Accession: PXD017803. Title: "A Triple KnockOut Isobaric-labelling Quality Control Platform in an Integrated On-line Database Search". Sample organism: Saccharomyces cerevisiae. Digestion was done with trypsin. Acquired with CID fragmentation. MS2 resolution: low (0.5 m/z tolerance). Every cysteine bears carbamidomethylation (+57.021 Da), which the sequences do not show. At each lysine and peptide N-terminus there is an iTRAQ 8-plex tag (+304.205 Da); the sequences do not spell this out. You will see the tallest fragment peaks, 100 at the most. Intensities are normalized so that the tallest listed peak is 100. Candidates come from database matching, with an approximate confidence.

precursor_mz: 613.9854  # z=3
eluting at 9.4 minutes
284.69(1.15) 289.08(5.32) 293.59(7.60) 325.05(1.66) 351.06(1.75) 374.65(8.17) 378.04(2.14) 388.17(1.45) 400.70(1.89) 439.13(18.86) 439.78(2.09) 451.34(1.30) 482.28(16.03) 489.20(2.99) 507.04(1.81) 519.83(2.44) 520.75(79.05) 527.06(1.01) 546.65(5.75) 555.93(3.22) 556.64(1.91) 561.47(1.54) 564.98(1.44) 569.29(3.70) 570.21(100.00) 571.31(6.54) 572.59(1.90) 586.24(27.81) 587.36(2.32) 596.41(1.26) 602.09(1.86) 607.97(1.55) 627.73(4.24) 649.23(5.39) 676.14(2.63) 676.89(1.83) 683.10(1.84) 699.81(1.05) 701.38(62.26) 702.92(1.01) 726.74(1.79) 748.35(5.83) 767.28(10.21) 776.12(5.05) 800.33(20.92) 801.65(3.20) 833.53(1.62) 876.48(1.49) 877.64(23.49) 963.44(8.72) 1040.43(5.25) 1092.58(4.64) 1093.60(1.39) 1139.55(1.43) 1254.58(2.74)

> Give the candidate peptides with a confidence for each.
{"SQEVEYVDPTVNR": "99%"}

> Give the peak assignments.
y2 (289.08), y5++ (293.59), b4++ (374.65), b5++ (439.13), y8++ (482.28), y4 (489.20), b6++ (520.75), y9++ (546.65), y5-NH3 (569.29), b7++ (570.21), y5 (586.24), b8++ (627.73), b3 (649.23), b9++ (676.14), y6 (701.38), b4 (748.35), b11-H2O++ (767.28), y7 (800.33), y8 (963.44), b6 (1040.43), y9 (1092.58), y9 isotope (1093.60), b7 (1139.55), b8 (1254.58)